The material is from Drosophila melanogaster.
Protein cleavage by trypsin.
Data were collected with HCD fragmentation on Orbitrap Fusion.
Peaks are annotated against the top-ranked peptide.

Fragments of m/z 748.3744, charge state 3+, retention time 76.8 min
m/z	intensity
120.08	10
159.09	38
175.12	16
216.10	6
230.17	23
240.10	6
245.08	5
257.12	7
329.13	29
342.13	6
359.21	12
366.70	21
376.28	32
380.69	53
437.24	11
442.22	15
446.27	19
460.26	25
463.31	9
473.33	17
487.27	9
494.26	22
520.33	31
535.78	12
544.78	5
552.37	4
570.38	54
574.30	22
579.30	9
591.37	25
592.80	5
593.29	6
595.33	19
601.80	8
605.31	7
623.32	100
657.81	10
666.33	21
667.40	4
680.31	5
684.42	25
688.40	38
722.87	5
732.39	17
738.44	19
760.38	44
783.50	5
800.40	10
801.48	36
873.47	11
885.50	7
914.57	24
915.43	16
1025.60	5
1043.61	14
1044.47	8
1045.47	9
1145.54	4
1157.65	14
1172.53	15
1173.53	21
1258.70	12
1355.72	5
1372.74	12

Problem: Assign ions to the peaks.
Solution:
376.28	y(1) +K(tmt)
463.31	y(2) +S
520.33	y(3) +G
591.37	y(4) +A
738.44	y(5) +F
885.50	y(6) +F
359.21	b(1) +(tmt)-E
487.27	b(2) +Q
574.30	b(3) +S
800.40	b(5) +PE
915.43	b(6) +D
1044.47	b(7) +E
1172.53	b(8) +Q
216.10	internal-AGS
342.13	internal-PED
120.08	imm F
159.09	imm W
230.17	whole tag
1045.47	b(7) 13C
1173.53	b(8) 13C

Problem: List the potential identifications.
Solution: (tmt)-EQSPEDEQWFFAGSK(tmt)
Probability correct: 99%
Another precursor seems to contribute: (tmt)-ETYHLNTNELILETAVR/3 at m/z 749.07, with y(1) 175.12, y(4) 446.27, b(2) 460.26, b(3) 623.32, y(6) 688.40, b(4) 760.38, y(7) 801.48, b(5) 873.47, y(8) 914.57, y(9) 1043.61, y(10) 1157.65, y(11) 1258.70, y(12) 1372.74